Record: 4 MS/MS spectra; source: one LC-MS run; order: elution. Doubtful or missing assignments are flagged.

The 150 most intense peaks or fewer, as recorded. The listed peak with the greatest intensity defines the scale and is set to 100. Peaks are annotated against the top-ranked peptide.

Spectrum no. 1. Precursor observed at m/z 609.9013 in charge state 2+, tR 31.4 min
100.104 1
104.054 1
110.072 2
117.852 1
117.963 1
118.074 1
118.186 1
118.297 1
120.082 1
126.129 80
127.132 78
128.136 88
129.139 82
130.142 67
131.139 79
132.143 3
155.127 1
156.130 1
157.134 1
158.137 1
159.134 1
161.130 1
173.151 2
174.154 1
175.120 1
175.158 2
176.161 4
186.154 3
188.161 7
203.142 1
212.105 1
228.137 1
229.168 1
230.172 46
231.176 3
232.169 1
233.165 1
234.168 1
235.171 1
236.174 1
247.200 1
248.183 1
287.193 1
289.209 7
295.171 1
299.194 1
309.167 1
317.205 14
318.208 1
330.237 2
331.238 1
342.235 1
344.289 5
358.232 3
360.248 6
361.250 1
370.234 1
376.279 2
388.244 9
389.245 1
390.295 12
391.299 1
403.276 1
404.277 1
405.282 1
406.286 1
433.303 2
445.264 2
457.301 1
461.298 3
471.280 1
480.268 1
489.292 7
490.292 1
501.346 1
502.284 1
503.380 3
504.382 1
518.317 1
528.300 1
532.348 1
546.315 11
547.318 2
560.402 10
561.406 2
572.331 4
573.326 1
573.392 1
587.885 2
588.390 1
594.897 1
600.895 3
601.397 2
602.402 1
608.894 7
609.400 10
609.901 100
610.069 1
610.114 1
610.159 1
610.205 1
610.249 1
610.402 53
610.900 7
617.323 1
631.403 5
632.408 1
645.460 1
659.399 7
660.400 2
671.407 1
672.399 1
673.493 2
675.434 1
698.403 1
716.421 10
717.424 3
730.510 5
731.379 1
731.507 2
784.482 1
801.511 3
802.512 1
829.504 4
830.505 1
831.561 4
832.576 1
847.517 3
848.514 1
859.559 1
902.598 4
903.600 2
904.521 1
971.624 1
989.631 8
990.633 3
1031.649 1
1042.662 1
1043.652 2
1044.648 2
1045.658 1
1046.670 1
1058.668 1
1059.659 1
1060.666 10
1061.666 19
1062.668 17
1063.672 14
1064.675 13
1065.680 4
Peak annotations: 376.279 = y1+ | 433.303 = y2+ | 645.460 = y4+ | 859.559 = y6+ | 358.232 = b1+ | 457.301 = b2+ | 572.331 = b3+ | 671.407 = b4+ | 784.482 = b5+ | 330.237 = a1+ | 608.894 = parent++ | 230.172 = cleaved tag | 126.129 = reporter ion | 127.132 = reporter ion | 128.136 = reporter ion | 129.139 = reporter ion | 130.142 = reporter ion | 131.139 = reporter ion | 132.143 = reporter ion iso1 | 231.176 = cleaved tag iso1 | 609.400 = parent++ iso1 | 609.901 = parent++ iso2
Best hit: [TMT6plex]-QVDVLGK[TMT6plex] with an M+2 precursor, possible, 55%

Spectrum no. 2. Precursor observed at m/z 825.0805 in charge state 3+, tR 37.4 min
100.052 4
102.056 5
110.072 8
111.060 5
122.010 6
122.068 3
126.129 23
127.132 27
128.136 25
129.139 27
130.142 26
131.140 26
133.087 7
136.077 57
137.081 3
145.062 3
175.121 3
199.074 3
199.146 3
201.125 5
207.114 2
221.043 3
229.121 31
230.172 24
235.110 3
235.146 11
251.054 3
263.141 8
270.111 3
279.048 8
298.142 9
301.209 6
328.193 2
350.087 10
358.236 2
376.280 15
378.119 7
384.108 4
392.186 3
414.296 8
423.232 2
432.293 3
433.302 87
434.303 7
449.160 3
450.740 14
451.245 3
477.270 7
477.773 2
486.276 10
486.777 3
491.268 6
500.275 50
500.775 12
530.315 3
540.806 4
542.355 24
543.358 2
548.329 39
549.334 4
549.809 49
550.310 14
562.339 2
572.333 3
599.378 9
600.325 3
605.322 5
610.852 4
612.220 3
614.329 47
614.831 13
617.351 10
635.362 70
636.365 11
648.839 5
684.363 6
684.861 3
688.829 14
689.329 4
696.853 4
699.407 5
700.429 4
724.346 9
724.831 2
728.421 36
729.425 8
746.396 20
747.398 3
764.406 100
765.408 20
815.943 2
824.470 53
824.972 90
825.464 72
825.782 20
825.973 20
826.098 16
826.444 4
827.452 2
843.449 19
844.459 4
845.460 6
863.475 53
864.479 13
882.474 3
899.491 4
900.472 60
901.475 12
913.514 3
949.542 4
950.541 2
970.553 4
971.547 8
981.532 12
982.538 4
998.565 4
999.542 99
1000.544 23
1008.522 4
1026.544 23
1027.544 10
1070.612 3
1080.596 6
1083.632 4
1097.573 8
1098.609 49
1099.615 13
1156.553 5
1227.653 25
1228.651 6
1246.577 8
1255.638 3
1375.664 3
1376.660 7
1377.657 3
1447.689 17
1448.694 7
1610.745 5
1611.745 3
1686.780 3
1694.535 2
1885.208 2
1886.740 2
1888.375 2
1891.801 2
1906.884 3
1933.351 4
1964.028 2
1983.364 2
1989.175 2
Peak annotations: 376.280 = y1+ | 433.302 = y2+ | 548.329 = y3+ | 635.362 = y4+ | 764.406 = y5+ | 863.475 = y6+ | 1026.544 = y7+ | 1097.573 = y8+ | 1246.577 = y9+ | 301.209 = b1+ | 414.296 = b2+ | 542.355 = b3+ | 599.378 = b4+ | 728.421 = b5+ | 843.449 = b6+ | 900.472 = b7+ | 999.542 = b8+ | 1098.609 = b9+ | 1227.653 = b10+ | 1376.660 = b11+ | 1447.689 = b12+ | 1610.745 = b13+ | 530.315 = y3-H2O+ | 617.351 = y4-H2O+ | 746.396 = y5-H2O+ | 845.460 = y6-H2O+ | 423.232 = y6-H2O++ | 1008.522 = y7-H2O+ | 981.532 = b8-H2O+ | 1080.596 = b9-H2O+ | 700.429 = a5+ | 971.547 = a8+ | 1070.612 = a9+ | 199.146 = VV internal | 201.125 = VE-CO internal | 207.114 = AY-CO internal | 221.043 = C[+45.9877]A internal | 229.121 = VE internal | 235.110 = AY internal | 235.146 = YV-CO internal | 251.054 = EC[+45.9877]-CO internal | 263.141 = YV internal | 279.048 = EC[+45.9877] internal | 350.087 = EC[+45.9877]A internal | 378.119 = VEC[+45.9877] internal | 384.108 = C[+45.9877]AY internal | 392.186 = YVE internal | 449.160 = VEC[+45.9877]A internal | 102.056 = E immonium | 136.077 = Y immonium | 230.172 = cleaved tag | 126.129 = reporter ion | 127.132 = reporter ion | 128.136 = reporter ion | 129.139 = reporter ion | 130.142 = reporter ion | 131.140 = reporter ion | 137.081 = Y immonium iso1 | 434.303 = y2+ iso1 | 543.358 = b3+ iso1 | 549.334 = y3+ iso1 | 636.365 = y4+ iso1 | 729.425 = b5+ iso1 | 747.398 = y5-H2O+ iso1 | 765.408 = y5+ iso1 | 844.459 = b6+ iso1 | 864.479 = y6+ iso1 | 901.475 = b7+ iso1 | 982.538 = b8-H2O+ iso1 | 1000.544 = b8+ iso1 | 1027.544 = y7+ iso1 | 1099.615 = b9+ iso1 | 1228.651 = b10+ iso1 | 1377.657 = b11+ iso1 | 1448.694 = b12+ iso1 | 1611.745 = b13+ iso1
Best hit: [+229.1629]-ALQGEN[+0.9840]GVVEC[+45.9877]AYVESDGK[+229.1629], probable, 90%

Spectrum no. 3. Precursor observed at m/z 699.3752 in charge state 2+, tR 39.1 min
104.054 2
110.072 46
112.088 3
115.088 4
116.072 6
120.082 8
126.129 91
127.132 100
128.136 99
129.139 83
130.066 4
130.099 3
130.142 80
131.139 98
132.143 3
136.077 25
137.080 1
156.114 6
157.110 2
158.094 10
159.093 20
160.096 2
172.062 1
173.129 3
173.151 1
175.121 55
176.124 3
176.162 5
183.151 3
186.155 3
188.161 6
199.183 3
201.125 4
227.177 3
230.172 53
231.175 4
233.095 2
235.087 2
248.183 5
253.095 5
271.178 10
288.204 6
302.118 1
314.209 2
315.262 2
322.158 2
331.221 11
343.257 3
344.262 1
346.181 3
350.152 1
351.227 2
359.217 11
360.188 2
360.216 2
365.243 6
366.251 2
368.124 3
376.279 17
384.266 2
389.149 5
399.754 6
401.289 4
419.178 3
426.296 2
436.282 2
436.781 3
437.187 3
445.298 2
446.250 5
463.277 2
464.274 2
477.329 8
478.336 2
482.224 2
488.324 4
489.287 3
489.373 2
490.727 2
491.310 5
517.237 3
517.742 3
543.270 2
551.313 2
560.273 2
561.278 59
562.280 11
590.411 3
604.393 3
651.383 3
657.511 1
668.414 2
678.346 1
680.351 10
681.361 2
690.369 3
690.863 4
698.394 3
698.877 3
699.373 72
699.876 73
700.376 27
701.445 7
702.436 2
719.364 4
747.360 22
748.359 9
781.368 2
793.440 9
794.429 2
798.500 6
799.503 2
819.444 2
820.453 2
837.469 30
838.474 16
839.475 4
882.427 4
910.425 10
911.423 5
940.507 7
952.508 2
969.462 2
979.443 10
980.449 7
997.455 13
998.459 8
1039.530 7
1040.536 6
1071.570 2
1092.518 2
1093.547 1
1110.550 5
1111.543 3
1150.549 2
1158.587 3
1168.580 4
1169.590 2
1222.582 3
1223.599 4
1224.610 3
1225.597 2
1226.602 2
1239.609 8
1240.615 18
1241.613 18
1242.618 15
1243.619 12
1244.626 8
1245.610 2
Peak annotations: 175.121 = y1+ | 288.204 = y2+ | 401.289 = y3+ | 488.324 = y4+ | 651.383 = y5+ | 837.469 = y6+ | 952.508 = y7+ | 1039.530 = y8+ | 359.217 = b1+ | 446.250 = b2+ | 561.278 = b3+ | 747.360 = b4+ | 910.425 = b5+ | 997.455 = b6+ | 1110.550 = b7+ | 157.110 = y1-H2O+ | 158.094 = y1-NH3+ | 271.178 = y2-NH3+ | 384.266 = y3-NH3+ | 819.444 = y6-H2O+ | 820.453 = y6-NH3+ | 543.270 = b3-H2O+ | 979.443 = b6-H2O+ | 1092.518 = b7-H2O+ | 331.221 = a1+ | 719.364 = a4+ | 882.427 = a5+ | 969.462 = a6+ | 690.369 = parent-H2O++ | 690.863 = parent-NH3++ | 699.373 = parent++ | 173.129 = SL-CO internal | 199.183 = LL-CO internal | 201.125 = SL internal | 227.177 = LL internal | 302.118 = DW internal | 314.209 = SLL internal | 322.158 = WY-CO internal | 350.152 = WY internal | 389.149 = SDW internal | 419.178 = WYS-H2O internal | 437.187 = WYS internal | 112.088 = R-NH3 immonium | 136.077 = Y immonium | 159.093 = W immonium | 230.172 = cleaved tag | 126.129 = reporter ion | 127.132 = reporter ion | 128.136 = reporter ion | 129.139 = reporter ion | 130.142 = reporter ion | 131.139 = reporter ion | 132.143 = reporter ion iso1 | 137.080 = Y immonium iso1 | 160.096 = W immonium iso1 | 176.124 = y1+ iso1 | 231.175 = cleaved tag iso1 | 562.280 = b3+ iso1 | 699.876 = parent++ iso1 | 700.376 = parent++ iso2 | 748.359 = b4+ iso1 | 838.474 = y6+ iso1 | 839.475 = y6+ iso2 | 911.423 = b5+ iso1 | 980.449 = b6-H2O+ iso1 | 998.459 = b6+ iso1 | 1040.536 = y8+ iso1
Best hit: [TMT6plex]-ESDWYSLLR, confident, 99%
Cleavages seen: 8 of 8

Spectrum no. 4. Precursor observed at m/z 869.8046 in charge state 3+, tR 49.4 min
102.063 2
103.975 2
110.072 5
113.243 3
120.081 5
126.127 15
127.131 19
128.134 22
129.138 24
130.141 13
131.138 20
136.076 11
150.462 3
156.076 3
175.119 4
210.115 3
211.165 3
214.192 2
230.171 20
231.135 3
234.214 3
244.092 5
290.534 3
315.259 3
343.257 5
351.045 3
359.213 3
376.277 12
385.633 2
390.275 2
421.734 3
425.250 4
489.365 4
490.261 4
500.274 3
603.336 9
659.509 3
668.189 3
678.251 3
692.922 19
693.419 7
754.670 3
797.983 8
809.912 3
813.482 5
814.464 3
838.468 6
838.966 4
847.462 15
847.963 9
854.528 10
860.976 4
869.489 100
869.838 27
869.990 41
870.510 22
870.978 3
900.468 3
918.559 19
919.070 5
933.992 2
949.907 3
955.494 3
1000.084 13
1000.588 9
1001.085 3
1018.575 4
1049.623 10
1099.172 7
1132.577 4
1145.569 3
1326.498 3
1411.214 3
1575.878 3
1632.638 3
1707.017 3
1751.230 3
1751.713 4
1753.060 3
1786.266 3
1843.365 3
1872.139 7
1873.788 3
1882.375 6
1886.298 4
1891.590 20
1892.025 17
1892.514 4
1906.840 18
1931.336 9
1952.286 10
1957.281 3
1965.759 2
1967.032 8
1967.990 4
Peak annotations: 359.213 = b1+ | 490.261 = b2+ | 603.336 = b3+ | 813.482 = b5+ | 692.922 = b8++ | 797.983 = b10++ | 854.528 = b11++ | 918.559 = b12++ | 1000.084 = b13++ | 1049.623 = b14++ | 1099.172 = b15++ | 136.076 = Y immonium | 230.171 = cleaved tag | 126.127 = reporter ion | 127.131 = reporter ion | 128.134 = reporter ion | 129.138 = reporter ion | 130.141 = reporter ion | 131.138 = reporter ion | 693.419 = b8++ iso1 | 1000.588 = b13++ iso1 | 1001.085 = b13++ iso2
Best hit: [+229.1629]-EMLPLVDK[+229.1629]PLIQYVVNEC[+45.9877], likely, 70%

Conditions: Protease for the digest: trypsin. MS2 fragmentation method: HCD.